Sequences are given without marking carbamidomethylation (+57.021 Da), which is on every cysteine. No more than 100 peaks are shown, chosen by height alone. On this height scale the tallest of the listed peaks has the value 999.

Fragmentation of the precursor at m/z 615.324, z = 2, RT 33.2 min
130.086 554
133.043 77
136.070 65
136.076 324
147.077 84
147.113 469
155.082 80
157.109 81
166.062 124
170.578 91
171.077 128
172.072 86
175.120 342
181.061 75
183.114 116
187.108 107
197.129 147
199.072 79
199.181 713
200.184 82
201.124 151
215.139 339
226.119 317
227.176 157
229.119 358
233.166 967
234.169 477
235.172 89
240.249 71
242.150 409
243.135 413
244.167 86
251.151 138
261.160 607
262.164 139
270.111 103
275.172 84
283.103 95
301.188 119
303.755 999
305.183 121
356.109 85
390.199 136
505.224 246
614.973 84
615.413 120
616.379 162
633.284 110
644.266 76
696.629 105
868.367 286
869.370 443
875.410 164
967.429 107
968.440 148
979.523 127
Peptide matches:
1. LLQEIQDENK - 0.99
Mods: none
Matched intensity: 27%
Backbone bonds with an ion: 7 of 9
Neutral mass: 1228.633 Da
Order taken from the database: E4-I5
Peak annotations: y1-NH3 at 130.086; y1 at 147.113; a2 at 199.181; a2+i at 200.184; b2 at 227.176; y2 at 261.160; y2+i at 262.164; y3 at 390.199; y4 at 505.224; y5 at 633.284; y7 at 875.410

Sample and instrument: Sample: Equus caballus. Recorded for this sample: material: dental pulp of cheek tooth; extract: guanidine hydrochloride extract. The sample was digested using trypsin. The data come from Q Exactive HF.